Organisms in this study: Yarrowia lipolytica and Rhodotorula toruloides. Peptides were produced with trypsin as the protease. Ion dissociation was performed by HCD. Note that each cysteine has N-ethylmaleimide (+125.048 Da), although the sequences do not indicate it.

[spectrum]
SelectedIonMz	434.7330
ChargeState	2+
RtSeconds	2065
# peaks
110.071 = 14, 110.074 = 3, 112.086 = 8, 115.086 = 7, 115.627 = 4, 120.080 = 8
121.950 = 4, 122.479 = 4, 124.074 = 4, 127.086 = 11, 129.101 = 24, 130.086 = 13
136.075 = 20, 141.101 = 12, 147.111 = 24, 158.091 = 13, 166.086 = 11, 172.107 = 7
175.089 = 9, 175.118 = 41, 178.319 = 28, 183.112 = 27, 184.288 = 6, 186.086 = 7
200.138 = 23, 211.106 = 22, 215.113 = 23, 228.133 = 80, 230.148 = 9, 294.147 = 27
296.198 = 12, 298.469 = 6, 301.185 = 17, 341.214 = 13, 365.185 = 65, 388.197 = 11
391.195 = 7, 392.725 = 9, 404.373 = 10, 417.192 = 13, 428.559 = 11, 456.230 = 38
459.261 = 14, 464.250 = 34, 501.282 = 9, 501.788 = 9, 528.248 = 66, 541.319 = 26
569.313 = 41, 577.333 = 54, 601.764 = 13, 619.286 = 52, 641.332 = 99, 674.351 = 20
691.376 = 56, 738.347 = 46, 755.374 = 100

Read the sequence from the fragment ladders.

For precursor m/z 434.7330 and charge 2+: neutral mass 867.451 Da.

The y ions, taken from the C-terminus, build up from water plus a proton (19.018):
y1 147.111: +128.093 = K
y2 294.147: +147.036 = M(+15.99)
y3 365.185: +71.038 = A
y4 528.248: +163.063 = Y
y5 641.332: +113.084 = L/I
y6 755.374: +114.042 = N
Last y ion to whole peptide (MH+): 113.08 = L/I

Here is the b series, read from the N-terminus and starting from a proton (1.007):
b2 228.133: +227.126 = a gap that fits A + R, or L/I + N, or Q + V (order open)
b3 341.214: +113.081 = L/I

The assignment is INLYAM[Oxidation]K, and calculation gives its mass as 867.452 Da. The ladders do not distinguish L from I.

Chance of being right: 0.99
Fragment matches:
mz,ion
129.101,y1-H2O
130.086,y1-NH3
136.075,Imm-Y
147.111,y1
200.138,a2
211.106,b2-NH3
228.133,b2
230.148,y2-CH4SO
294.147,y2
301.185,y3-CH4SO
341.214,b3
365.185,y3
391.195,internal NLY
464.250,y4-CH4SO
528.248,y4
577.333,y5-CH4SO
641.332,y5
691.376,y6-CH4SO
738.347,y6-NH3
755.374,y6